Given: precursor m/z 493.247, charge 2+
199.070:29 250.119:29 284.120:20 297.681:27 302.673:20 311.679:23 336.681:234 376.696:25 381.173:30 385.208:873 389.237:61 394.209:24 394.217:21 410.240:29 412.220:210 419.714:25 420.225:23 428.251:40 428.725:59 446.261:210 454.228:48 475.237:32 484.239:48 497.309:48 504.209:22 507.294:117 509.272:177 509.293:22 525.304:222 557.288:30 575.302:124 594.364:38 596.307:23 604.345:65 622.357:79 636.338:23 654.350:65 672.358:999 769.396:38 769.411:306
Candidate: [Acetyl]-SSPPEGKLE
Chance of being right: 99%
Explained intensity: 84%
Cleavages seen: 7 of 8
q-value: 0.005
Protein's organism: Mus musculus
Observed mass: 984.479 Da
Assignments:
y3	389.237
y4	446.261
y5	575.302
y6	672.358
y6²⁺	336.681
y7	769.411
y7²⁺	385.208
y8²⁺	428.725
b8²⁺	419.714
y4-H2O	428.251
y5-H2O	557.288
y6-H2O	654.350
y7-NH3²⁺	376.696
b2-H2O	199.070
parent-H2O²⁺	484.239
PEGK internal	412.220
PPEGK internal	509.272
PEGKL internal	525.304
PPEGKL internal	622.357

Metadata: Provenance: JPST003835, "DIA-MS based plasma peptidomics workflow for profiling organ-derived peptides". Sample species: Mus musculus. Endogenous peptide extraction from mouse plasma (6 µL equivalent) and organs (400 µg equivalent); timsTOF HT LC-MS with DDA and DIA acquisition; some liver DDA runs compare precursor charge ranges 1-5 and 2-5. Conditions of this sample: material: pancreas; extract: endogenous peptide extract. Note that the peptides were measured with no protease digestion. Mass spectrometer: timsTOF HT.